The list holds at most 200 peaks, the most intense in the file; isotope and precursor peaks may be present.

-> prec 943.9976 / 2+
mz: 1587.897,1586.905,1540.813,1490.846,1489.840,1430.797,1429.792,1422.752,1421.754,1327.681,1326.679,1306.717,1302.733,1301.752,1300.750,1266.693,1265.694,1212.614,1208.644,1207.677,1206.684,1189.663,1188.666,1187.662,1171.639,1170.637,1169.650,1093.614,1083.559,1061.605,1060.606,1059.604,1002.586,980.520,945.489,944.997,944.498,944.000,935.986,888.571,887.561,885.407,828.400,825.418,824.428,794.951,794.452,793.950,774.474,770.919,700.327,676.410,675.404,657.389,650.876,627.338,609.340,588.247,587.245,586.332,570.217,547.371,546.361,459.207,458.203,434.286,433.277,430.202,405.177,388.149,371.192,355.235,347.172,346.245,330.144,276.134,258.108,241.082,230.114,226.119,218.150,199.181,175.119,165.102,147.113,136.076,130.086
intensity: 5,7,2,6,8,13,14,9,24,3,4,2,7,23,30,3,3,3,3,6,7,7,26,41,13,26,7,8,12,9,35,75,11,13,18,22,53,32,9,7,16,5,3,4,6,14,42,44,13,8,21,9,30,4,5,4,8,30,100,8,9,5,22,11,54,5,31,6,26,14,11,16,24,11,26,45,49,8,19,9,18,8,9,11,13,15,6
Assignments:
147.11  y_1+ +K
218.15  y_2+ +A
346.25  y_3+ +K
433.28  y_4+ +S
546.36  y_5+ +L
675.40  y_6+ +E
774.47  y_7+ +V
887.56  y_8+ +L
1002.59  y_9+ +D
1059.60  y_10+ +G
1187.66  y_11+ +Q
1300.75  y_12+ +L
650.88  y_12++
1429.79  y_13+ +E
330.14  b_3+ +(pyro)-QAF
458.20  b_4+ +Q
587.25  b_5+ +E
700.33  b_6+ +L
885.41  b_8+ +QG
130.09  y_1-NH3+
657.39  y_6-H2O+
1169.65  y_11-H2O+
1170.64  y_11-NH3+
1540.81  y_14-NH3+
770.92  y_14-NH3++
570.22  b_5-NH3+
944.00  precursor++
230.11  internal QE-CO
258.11  internal QE
276.13  internal FQ
347.17  internal AFQ
371.19  internal QEL
405.18  internal FQE
459.21  b_4+ isotope
588.25  b_5+ isotope
676.41  y_6+ isotope
888.57  y_8+ isotope
944.50  precursor++ isotope
945.00  precursor++ 2nd isotope
1060.61  y_10+ isotope
1061.61  y_10+ 2nd isotope
1171.64  y_11-NH3+ isotope
1188.67  y_11+ isotope
1189.66  y_11+ 2nd isotope
1301.75  y_12+ isotope
1430.80  y_13+ isotope
First choice: (pyro)-QAFQELQGDLVELSKAK
Confidence in the match: 99%
Also possible: none
Chemical formula: C84H135N21O28
Monoisotopic mass: 1885.9785 Da
Explained intensity: 73%
Backbone bonds with an ion: 14 of 16
From protein: Pumilio homolog 3 (Pum3, Q8BKS9)
Measured neutral mass: 1885.981 Da
Order taken from the database: Q1-F3

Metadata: Derived from Mus musculus. Recorded for this sample: material: nuclear extract; extract: GFP-trap immunoprecipitate. Proteolysis: trypsin. Tandem mass spectra were obtained on Q Exactive HF-X by means of HCD fragmentation.